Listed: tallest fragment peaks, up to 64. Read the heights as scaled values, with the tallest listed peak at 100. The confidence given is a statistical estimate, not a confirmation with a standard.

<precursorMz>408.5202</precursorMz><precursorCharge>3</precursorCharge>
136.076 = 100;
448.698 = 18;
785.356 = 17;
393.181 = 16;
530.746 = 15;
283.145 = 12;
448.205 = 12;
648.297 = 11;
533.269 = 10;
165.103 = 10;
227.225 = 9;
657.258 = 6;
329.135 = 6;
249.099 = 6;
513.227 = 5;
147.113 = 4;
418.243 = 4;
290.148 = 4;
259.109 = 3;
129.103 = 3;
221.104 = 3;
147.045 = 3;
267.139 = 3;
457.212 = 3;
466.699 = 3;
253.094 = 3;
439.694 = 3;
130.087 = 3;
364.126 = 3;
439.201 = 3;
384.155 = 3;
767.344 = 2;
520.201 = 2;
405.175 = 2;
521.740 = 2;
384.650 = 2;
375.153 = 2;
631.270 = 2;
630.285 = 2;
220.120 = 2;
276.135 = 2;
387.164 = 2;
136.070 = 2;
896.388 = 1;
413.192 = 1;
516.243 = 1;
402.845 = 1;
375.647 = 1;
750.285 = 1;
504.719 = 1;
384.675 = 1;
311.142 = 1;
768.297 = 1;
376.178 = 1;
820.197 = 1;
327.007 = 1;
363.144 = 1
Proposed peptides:
1. YFQHDDRDK: high, 99%
Modified residues: none
Calculated monoisotopic mass: 1222.5367 Da
Explained intensity: 74%
Backbone bonds with an ion: 7 of 8
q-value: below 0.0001
Source protein: Thyroid hormone receptor-associated protein 3b isoform X1 (thrap3b, A0AB32TCL0)
Protein positions: 821-829
Order taken from the database: R7-D8
Identified fragments:
mz,ion
147.113,y1
418.243,y3
533.269,y4
267.139,y4 2+
648.297,y5
785.356,y6
393.181,y6 2+
457.212,y7 2+
530.746,y8 2+
311.142,b2
439.201,b3
129.103,y1-H2O
130.087,y1-NH3
516.243,y4-NH3
630.285,y5-H2O
631.270,y5-NH3
767.344,y6-H2O
896.388,y7-NH3
448.205,y7-H2O 2+
448.698,y7-NH3 2+
521.740,y8-H2O 2+
283.145,a2
402.845,precursor-NH3 3+
253.094,internal-HD
276.135,internal-FQ
387.164,internal-DDR
413.192,internal-FQH
136.076,imm(Y)

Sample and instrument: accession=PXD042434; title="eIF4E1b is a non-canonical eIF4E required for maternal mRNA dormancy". Material from Danio rerio was analysed. Proteins were proteolysed with trypsin. Peptides were fragmented with HCD.